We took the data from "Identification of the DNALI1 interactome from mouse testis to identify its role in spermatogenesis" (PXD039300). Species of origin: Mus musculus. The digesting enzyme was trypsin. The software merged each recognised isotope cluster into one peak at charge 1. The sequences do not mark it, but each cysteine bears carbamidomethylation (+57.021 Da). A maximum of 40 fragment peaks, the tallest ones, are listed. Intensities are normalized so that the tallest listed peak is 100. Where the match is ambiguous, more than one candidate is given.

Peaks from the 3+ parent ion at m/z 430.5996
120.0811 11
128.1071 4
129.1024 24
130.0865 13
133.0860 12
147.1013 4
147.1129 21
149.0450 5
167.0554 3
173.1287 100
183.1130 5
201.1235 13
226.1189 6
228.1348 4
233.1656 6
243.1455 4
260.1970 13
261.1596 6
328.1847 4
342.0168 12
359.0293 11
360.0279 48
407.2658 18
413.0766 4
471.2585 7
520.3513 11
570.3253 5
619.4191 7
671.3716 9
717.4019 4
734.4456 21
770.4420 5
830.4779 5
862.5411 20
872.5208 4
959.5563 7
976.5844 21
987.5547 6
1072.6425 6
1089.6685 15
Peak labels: 147.1129 y1 +K; 260.1970 y2 +L; 407.2658 y3 +F; 520.3513 y4 +I; 619.4191 y5 +V; 734.4456 y6 +D; 862.5411 y7 +K; 976.5844 y8 +N; 1089.6685 y9 +L; 201.1235 b2 +SL; 671.3716 b6; 770.4420 b7 +V; 129.1024 y1-H2O; 130.0865 y1-NH3; 959.5563 y8-NH3; 1072.6425 y9-NH3; 183.1130 b2-H2O; 173.1287 a2; 228.1348 int. LN; 233.1656 int. IF-CO; 243.1455 int. NK; 261.1596 int. IF; 328.1847 int. DVI; 471.2585 int. LNKD; 120.0811 imm(F)
Proposed sequence: SLLNKDVIFLK, firm, 99%
Mods: none
Elemental formula: C61H104N14O16
Theoretical neutral mass: 1288.7755 Da
Error: +1.2 ppm
Explained intensity: 74%
Cleavages seen: 9 of 10
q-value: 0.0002
Source protein: Phosphoglycerate kinase 2 (Pgk2, P09041)
Residues: 87-97
Taxon: Mus musculus
Stretches of unproven order: S1-L2